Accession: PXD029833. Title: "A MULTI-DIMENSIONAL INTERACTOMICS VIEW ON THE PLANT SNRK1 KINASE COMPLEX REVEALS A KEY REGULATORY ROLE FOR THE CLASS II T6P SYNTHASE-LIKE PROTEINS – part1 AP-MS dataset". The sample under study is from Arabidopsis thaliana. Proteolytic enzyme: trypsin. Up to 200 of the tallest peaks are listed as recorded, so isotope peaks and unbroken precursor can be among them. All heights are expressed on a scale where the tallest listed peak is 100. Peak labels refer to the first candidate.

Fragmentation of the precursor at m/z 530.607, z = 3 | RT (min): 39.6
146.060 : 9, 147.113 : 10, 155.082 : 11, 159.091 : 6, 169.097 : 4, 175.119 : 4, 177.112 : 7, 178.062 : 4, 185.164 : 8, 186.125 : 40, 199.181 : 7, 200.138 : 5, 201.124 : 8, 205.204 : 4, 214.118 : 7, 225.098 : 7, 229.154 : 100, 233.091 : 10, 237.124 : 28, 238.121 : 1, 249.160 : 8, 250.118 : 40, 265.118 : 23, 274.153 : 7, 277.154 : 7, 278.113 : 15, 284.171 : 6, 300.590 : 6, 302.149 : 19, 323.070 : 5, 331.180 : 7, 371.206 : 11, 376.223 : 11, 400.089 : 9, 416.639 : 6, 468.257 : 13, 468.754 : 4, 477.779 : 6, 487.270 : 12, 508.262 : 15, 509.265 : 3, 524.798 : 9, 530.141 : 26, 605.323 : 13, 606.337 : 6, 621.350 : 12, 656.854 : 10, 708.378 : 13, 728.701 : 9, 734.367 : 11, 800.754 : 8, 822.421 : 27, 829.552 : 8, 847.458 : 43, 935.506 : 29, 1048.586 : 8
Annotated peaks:
250.118: a2
935.506: y8
822.421: y7
508.262: y4
278.113: b2
468.257: y8(2+)
708.378: y6
621.350: y5
371.206: y3
147.113: y1
656.854: y11(2+)
524.798: y9(2+)
1048.586: y9
284.171: y2
468.754: y8(2+) 13C
509.265: y4 13C
Top candidate: NYTYLLNSIHSHK (99%)
PTMs: none | Formula: C72H108N20O21 | Calculated mass: 1588.7998 Da | Cleavages seen: 10 of 12 | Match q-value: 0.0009 | Observed mass: 1588.799 Da | Order taken from the database: N1-Y2, T3-Y4